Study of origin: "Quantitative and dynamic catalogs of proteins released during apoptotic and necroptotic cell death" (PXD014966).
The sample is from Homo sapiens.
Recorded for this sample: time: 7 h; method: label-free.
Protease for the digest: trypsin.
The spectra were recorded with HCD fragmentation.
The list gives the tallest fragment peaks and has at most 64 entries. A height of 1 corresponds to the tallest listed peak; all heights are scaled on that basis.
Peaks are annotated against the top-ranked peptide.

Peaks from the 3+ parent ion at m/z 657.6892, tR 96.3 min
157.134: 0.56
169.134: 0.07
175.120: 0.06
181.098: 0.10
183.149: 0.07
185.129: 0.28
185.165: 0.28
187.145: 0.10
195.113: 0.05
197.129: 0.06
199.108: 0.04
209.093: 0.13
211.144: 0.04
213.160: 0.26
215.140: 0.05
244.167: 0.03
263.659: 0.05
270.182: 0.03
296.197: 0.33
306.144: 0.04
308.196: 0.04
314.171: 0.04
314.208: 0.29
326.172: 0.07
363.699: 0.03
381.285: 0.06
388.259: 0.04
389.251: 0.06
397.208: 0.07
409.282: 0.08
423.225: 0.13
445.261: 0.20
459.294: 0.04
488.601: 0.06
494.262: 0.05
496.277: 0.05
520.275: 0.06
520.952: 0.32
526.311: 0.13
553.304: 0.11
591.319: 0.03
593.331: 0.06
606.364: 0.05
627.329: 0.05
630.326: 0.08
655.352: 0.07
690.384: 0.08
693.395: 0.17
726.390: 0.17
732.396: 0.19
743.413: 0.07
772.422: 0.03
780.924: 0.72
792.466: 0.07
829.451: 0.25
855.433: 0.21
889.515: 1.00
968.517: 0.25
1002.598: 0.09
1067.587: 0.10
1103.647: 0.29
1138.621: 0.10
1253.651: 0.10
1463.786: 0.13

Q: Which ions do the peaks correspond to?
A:
y_1 +R	175.120
y_3 +TL	389.251
y_4 +H	526.311
y_4++	263.659
y_5 +E	655.352
y_6 +A	726.390
y_6++	363.699
y_7 +E	855.433
y_8 +I	968.517
y_9 +V	1067.587
y_10 +A	1138.621
y_11 +D	1253.651
y_11++	627.329
y_13 +PL	1463.786
y_13++	732.396
y_14++ +P	780.924
y_15++ +P	829.451
y_15+++	553.304
b_2 +AI	185.129
b_3 +E	314.171
a_2	157.134
internal PL-CO	183.149
internal VI-CO	185.165
internal TL-CO	187.145
internal PP	195.113
internal TL-H2O	197.129
internal PL	211.144
internal VI	213.160
internal TL	215.140
internal PPL	308.196
internal PLD	326.172
internal PLDA	397.208
internal PPLD	423.225
internal PPLDA	494.262
internal PLDAV	496.277
internal PPPLD	520.275
internal PPPLDA	591.319
internal PPLDAV	593.331

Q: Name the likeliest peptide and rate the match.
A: AIEPPPLDAVIEAEHTLR (99%)